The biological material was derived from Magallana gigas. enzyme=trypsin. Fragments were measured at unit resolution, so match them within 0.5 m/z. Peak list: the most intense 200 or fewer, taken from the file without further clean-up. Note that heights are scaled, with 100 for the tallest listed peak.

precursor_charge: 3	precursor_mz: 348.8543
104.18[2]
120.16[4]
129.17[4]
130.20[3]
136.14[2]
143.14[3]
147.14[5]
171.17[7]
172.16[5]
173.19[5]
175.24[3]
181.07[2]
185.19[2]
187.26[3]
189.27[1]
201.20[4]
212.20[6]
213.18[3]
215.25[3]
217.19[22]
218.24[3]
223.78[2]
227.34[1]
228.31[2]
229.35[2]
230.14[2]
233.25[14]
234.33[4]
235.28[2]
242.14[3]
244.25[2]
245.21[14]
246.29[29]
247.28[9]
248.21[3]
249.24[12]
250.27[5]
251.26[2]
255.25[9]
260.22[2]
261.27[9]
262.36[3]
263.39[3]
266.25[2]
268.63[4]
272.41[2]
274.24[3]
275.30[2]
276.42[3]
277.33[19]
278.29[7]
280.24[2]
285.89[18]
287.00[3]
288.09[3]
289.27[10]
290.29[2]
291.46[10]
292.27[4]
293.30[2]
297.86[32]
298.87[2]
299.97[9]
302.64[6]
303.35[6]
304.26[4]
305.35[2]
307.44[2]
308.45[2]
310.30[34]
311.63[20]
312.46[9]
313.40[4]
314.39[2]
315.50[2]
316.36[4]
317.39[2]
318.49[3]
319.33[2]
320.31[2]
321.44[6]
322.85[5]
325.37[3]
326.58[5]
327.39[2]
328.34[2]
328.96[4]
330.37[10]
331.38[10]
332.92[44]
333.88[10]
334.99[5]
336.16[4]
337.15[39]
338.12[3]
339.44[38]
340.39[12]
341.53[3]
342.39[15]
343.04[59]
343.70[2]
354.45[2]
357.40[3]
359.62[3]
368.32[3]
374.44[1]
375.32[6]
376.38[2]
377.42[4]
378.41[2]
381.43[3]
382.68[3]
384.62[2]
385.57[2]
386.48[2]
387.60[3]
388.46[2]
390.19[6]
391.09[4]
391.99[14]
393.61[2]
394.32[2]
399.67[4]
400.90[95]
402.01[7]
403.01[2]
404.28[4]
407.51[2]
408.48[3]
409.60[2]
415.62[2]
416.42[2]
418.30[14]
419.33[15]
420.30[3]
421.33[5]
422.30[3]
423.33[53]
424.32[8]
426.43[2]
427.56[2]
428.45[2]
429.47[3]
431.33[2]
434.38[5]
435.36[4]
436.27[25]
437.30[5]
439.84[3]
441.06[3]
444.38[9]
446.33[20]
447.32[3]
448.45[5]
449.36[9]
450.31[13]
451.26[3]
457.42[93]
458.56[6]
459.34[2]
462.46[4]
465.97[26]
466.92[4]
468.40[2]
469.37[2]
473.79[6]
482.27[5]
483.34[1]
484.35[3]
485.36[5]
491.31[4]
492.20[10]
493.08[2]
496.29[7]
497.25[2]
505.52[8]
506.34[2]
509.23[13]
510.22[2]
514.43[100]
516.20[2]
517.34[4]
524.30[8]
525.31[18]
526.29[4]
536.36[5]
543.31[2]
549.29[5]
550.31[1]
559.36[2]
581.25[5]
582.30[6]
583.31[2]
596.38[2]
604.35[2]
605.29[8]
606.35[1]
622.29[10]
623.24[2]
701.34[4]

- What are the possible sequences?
  - QHQDLIYK: firm, 99%

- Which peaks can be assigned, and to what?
  343.04 → parent-H2O+++
423.33 → y3
310.30 → y2
246.29 → b4-H2O++
311.63 → b5++
509.23 → b4
622.29 → b5
255.25 → b4++
424.32 → y3 13C
536.36 → y4
147.14 → y1
510.22 → b4 13C
623.24 → b5 13C

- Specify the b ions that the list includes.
  b4 and b5.